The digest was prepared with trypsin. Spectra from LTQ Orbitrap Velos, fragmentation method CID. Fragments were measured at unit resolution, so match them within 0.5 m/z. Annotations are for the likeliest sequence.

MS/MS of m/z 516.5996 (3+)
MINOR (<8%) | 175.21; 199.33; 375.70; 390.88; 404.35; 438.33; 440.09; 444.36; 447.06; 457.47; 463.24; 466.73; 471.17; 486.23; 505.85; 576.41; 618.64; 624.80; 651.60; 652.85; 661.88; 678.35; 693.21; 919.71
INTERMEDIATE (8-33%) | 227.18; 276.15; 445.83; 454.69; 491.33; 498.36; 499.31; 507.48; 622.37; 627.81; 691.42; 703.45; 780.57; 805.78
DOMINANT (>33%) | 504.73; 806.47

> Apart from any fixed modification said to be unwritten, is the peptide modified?
Modifications to report: none.

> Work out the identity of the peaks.
622.37 is y5, 491.33 is y4, 276.15 is y2, 627.81 is b13-18(2+), 703.45 is y13(2+), 227.18 is b3-17, 780.57 is y7, 175.21 is y1, 404.35 is y3, 390.88 is y7(2+)

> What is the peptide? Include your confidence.
- AATPSQIVSAMSQTR | near certain

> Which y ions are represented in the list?
y1, y2, y3, y4, y5, y7 and y13.